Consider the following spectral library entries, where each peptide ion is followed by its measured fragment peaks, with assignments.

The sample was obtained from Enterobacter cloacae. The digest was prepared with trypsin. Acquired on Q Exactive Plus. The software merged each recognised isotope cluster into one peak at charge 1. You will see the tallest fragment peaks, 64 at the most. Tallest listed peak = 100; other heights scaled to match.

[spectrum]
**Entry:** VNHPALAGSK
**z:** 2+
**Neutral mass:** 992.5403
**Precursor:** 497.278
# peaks
993.537(100)
643.379(75) <y7>
110.072(74) <immonium H>
72.082(45) <immonium V>
129.103(34) <y1-H2O>
84.082(28) <immonium K-NH3>
70.066(26) <immonium P>
780.440(24) <y8>
175.120(22)
147.113(21) <y1>
86.097(18) <immonium L/I>
950.501(16)
646.295(14)
307.686(14)
351.179(13) <b3>
70.579(12)
171.150(12)
84.045(11)
480.277(11)
127.087(11)
74.061(9)
894.484(9) <y9>
337.109(9)
357.220(9)
112.088(9)
130.086(9) <y1-NH3>
745.370(8)
101.072(7)
136.076(7)
252.110(7) <int. NH>
488.762(7) <prec-NH3^2>
546.327(6) <y6>
334.153(6) <b3-NH3>
158.092(6)
209.140(6)
115.087(5)
753.337(5)
333.169(5) <b3-H2O>
102.056(5)
466.756(5)
362.208(5) <y4>
155.082(5)
169.097(5) <int. PA>
215.085(5)
186.124(4) <a2>
642.359(4)
355.123(4)
414.191(4)
321.682(4)
291.167(4) <y3>
708.323(4)
151.086(4)
621.317(3)
436.212(3)
590.326(3)
482.271(3)
284.086(3)
262.143(3)
130.065(3)
405.176(3)
381.714(3) <y8-H2O^2>
214.119(3) <b2>
453.721(3)
191.740(3)
Probability correct: 0.99

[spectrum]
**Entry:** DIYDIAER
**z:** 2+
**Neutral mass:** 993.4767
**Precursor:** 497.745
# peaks
201.124(100) <a2>
766.375(71) <y6>
86.097(49) <immonium L/I>
136.076(35) <immonium Y>
488.284(33) <y4>
603.311(28) <y5>
72.082(24)
175.119(22) <y1>
229.119(17) <b2>
120.081(16)
375.200(12) <y3>
70.066(10)
110.072(10)
129.103(7)
279.098(6) <int. YD>
84.082(5)
88.040(5) <a1>
251.103(5) <int. YD-CO>
141.102(5)
156.103(5)
585.320(5)
84.045(5) <immonium E-H2O>
102.056(4) <immonium E>
74.061(4)
1126.638(4)
819.450(4)
127.087(4)
492.262(4)
183.114(3)
358.172(3) <y3-NH3>
304.162(3) <y2>
401.217(3)
392.182(3) <b3>
158.092(3) <y1-NH3>
101.072(3)
585.830(3)
159.077(2)
698.392(2)
287.137(2) <y2-NH3>
326.184(2)
112.087(2) <immonium R-NH3>
560.281(2)
514.298(2)
231.115(2)
576.818(2)
764.413(2)
147.113(2)
269.125(2)
749.350(2) <y6-NH3>
231.062(2)
471.258(2) <y4-NH3>
87.056(1)
504.276(1)
157.134(1) <int. IA-CO>
247.108(1)
251.151(1)
173.093(1)
159.092(1)
157.097(1)
613.358(1)
226.119(1)
481.316(1)
185.129(1) <int. IA>
169.098(1)
Probability correct: 0.99

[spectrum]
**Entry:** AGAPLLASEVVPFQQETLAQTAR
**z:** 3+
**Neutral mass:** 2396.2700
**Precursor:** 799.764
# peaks
1389.718(100) <y12>
760.434(63) <y7>
1017.536(63) <y9>
909.514(62) <b10>
889.478(58) <y8>
546.302(46) <y5>
1372.694(38) <y12-NH3>
1201.655(30)
372.226(30)
659.386(29) <y6>
1145.591(28) <y10>
373.188(26) <int. PFQ>
1385.776(25)
284.198(25)
185.165(25)
213.160(23)
1008.577(22) <b11>
475.265(19) <y4>
523.326(19) <b6>
473.274(19)
710.411(17)
1128.570(16) <y10-NH3>
217.134(16) <int. PF-CO>
810.441(16) <b9>
973.541(15)
1068.541(15)
1085.625(14)
2070.056(14)
501.247(14) <int. PFQQ>
245.129(14) <int. PF>
594.365(14) <b7>
1292.665(13) <y11>
2027.050(13)
1314.737(13)
999.527(13) <y9-H2O>
630.289(12) <int. PFQQE>
564.293(12) <y10-H2O^2>
395.269(12) <int. APLL>
1000.513(12) <y9-NH3>
792.426(11) <b9-H2O>
1032.486(11)
871.461(11) <y8-H2O>
347.205(10) <y3>
1598.865(10)
1809.917(10)
410.242(10) <b5>
175.120(9) <y1>
1545.880(9)
933.416(9)
1556.775(9)
1110.560(9)
972.540(9)
858.521(9)
324.229(9) <int. PLL>
201.124(8)
300.155(8)
713.321(8)
781.435(8)
955.453(8)
809.485(8)
2275.272(7)
211.145(7) <int. PL>
495.331(7) <a6>
262.156(7)
Probability correct: 0.99

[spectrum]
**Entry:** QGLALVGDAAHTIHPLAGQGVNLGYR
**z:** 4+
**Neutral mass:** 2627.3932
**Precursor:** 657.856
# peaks
2088.149(100)
1244.674(82) <y12>
1034.538(66) <y10>
969.492(50)
963.503(49) <y9>
2047.052(48) <y20>
1366.728(48) <b14-H2O>
778.422(43) <y7>
353.182(38) <b4-NH3>
884.450(31)
622.333(31) <y5>
282.145(30) <b3-NH3>
1104.538(30)
2071.127(27)
1819.047(22)
682.394(22)
795.399(22)
1051.519(21)
716.375(19)
185.165(19)
185.129(18) <int. LA>
228.135(18) <int. NL>
270.109(18)
284.125(17)
299.171(17) <b3>
183.149(17)
1047.526(16)
395.204(16) <y3>
853.518(16)
1207.659(15)
2146.116(14) <y21>
946.495(14)
508.284(14) <y4>
683.030(14) <y20^3>
867.448(14)
902.463(14)
532.296(14) <b16^3>
1084.574(14)
327.204(13) <int. VNL>
325.187(12)
301.114(12)
1236.586(12)
186.088(12) <b2>
1015.533(12) <b11-H2O>
906.483(12) <y8>
1017.522(11) <y10-NH3>
759.359(11)
1891.011(11) <b20-NH3>
1745.908(11)
466.268(11) <b5-NH3>
1595.862(11) <y15>
1476.805(11)
1338.734(11)
1381.723(11) <y13>
343.234(11)
924.559(10)
1269.640(10)
1804.942(10)
649.352(10)
813.394(10)
1147.614(10) <y11>
517.302(10)
516.960(9)
343.162(9) <int. VGDA>
Probability correct: 0.99

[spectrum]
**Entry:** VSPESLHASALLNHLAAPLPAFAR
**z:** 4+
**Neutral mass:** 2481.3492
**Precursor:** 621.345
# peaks
561.315(100) <y5>
913.528(88) <y9>
1525.814(73)
771.453(73) <y7>
1270.656(50)
1454.777(47)
1133.602(33)
1242.662(33)
842.490(32) <y8>
1026.613(23) <y10>
2296.250(22) <y22>
1383.744(20)
501.316(20)
1711.919(19) <b17>
187.108(19) <b2>
464.263(15) <y4>
1079.661(14)
175.119(12) <y1>
1456.766(12) <b14>
1612.850(12)
614.403(12)
1732.990(12) <y17>
1640.886(11) <b16>
564.277(11) <int. PESLH>
393.226(11) <y3>
906.472(11)
1355.752(10)
1225.648(9)
1163.673(9) <y11>
1357.697(8)
1352.634(8)
1019.554(8)
1871.045(7)
923.500(7)
1220.629(7)
783.464(7)
1470.782(7)
813.521(6)
1749.910(6)
1341.694(6)
185.128(6) <int. AL>
2070.180(6) <y20>
1622.867(6) <b16-H2O>
544.292(6) <y5-NH3>
314.135(5) <int. SPE>
891.506(5)
935.534(5) <y18^2>
1366.729(5)
227.103(5) <int. PE>
771.909(4)
1412.751(4)
240.171(4)
722.360(4)
1735.956(4)
251.150(4) <int. LH>
1252.644(4)
1508.801(4)
199.181(4)
635.318(4) <int. PESLHA>
958.585(4)
183.150(4)
754.422(4) <y7-NH3>
1438.745(4) <b14-H2O>
793.399(4)
Probability correct: 0.99